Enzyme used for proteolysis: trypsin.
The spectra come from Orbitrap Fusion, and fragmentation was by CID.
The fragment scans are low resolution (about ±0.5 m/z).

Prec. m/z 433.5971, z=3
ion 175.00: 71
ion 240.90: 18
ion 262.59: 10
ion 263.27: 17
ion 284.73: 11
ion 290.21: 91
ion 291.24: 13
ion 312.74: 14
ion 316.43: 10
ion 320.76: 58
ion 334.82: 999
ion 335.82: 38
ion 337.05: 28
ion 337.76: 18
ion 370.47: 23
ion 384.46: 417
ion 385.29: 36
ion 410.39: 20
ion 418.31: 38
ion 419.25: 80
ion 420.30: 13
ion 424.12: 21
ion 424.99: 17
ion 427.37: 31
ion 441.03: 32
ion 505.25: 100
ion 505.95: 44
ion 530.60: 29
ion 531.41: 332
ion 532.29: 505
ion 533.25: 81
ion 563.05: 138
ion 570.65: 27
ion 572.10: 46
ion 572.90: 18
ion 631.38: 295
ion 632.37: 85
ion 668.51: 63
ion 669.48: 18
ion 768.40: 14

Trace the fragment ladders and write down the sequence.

The precursor has m/z 433.5971 and charge 3+, which gives a neutral mass of 1297.769 Da.

y series, read from the C-terminus, beginning at water plus a proton (19.018):
y2 290.21: +271.19 = a mass that would fit D + R
y3 419.25: +129.04 = E
y4 532.29: +113.04 = L/I
y5 631.38: +99.09 = V
y6 768.40: +137.02 = H
From the last y ion to the whole peptide (MH+): 530.38 = a mass that would fit E + P, or L/I + L/I, after taking off the terminal +304.21

b-ion series, N-terminus onward, starting at 1.007 (a proton):
b1 418.31: +417.30 = L/I with the terminal +304.21
b2 531.41: +113.10 = L/I
b3 668.51: +137.10 = H

These steps get as far as (+304.21)-LLHVLE[271.19 Da], leaving the gaps open. L is written for L/I.

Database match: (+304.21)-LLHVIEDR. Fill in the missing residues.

271.19: DR, 271.128 by calculation
The peptide's calculated mass is 1297.768 Da.

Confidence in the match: near certain, 99%
Assignments:
290.21: y2
334.82: b3++
384.46: b4++
418.31: b1
419.25: y3
420.30: y3 iso1
505.25: b6++
531.41: b2
532.29: y4
533.25: y4 iso1
563.05: b7++
631.38: y5
632.37: y5 iso1
668.51: b3
669.48: b3 iso1
768.40: y6